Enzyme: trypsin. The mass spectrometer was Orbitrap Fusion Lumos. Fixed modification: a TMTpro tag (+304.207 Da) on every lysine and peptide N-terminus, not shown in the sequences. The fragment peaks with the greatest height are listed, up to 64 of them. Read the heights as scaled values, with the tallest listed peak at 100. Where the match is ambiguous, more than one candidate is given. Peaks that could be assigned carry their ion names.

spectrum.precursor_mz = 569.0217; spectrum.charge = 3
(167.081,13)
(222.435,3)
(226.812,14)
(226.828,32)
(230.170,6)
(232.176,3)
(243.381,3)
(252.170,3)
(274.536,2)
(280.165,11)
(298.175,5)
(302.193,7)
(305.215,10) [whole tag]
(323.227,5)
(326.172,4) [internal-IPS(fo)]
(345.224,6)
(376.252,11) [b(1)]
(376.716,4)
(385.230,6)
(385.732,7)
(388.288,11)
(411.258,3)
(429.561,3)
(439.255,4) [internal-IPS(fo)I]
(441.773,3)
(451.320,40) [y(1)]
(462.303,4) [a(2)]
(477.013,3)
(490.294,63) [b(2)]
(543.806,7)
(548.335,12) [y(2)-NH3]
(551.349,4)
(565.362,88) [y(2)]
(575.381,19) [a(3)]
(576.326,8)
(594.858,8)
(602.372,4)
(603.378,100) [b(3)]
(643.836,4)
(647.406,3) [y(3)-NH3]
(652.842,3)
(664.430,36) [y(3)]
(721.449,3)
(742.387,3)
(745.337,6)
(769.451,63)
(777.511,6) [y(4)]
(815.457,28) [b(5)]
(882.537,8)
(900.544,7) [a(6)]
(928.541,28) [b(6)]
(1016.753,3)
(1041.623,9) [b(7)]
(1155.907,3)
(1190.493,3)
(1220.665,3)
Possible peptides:
1. ANIPS(fo)ILVNK: moderate
2. ANIPS(fo)IIVNK: very weak
These differ only by I and L, which have the same mass.
Neutral mass: 1704.043 Da